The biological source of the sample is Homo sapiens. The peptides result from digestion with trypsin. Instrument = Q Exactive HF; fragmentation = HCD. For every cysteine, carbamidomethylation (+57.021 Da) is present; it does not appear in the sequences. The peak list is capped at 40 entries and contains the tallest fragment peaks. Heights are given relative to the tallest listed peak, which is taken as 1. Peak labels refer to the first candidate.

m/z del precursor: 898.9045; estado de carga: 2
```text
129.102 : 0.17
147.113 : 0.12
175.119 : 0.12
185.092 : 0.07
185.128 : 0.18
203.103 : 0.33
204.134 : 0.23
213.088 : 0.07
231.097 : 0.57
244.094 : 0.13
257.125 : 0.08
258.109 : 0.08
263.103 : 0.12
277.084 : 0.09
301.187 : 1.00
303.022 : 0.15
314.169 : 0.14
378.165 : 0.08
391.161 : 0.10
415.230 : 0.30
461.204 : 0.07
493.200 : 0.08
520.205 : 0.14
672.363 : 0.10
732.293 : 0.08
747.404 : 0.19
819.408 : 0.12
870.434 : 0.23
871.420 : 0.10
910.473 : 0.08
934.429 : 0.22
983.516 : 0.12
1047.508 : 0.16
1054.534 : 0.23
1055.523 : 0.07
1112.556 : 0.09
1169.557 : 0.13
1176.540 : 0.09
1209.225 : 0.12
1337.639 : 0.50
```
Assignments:
- y1 +K, 147.113
- y2 +G, 204.134
- y3 +P, 301.187
- y4 +N, 415.230
- y7 +GSL, 672.363
- y8 +M(ox), 819.408
- y9 +D, 934.429
- y10 +I, 1047.508
- b2 +TE, 231.097
- b3 +F, 378.165
- y1-18, 129.102
- y9-64, 870.434
- y10-64, 983.516
- y11-64, 1112.556
- b2-18, 213.088
- a2, 203.103
- internal-DQ, 244.094
- internal-QE, 258.109
- internal-FD, 263.103
- internal-FDQ, 391.161
- internal-EFDQ, 520.205
Peptide call: TEFDQEIDM(ox)GSLNPGK (almost certain, 99%)
Intensity explained: 64%
Bonds covered: 10 of 15
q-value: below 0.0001
Order taken from the database: T1-E2, D4-E6, G10-L12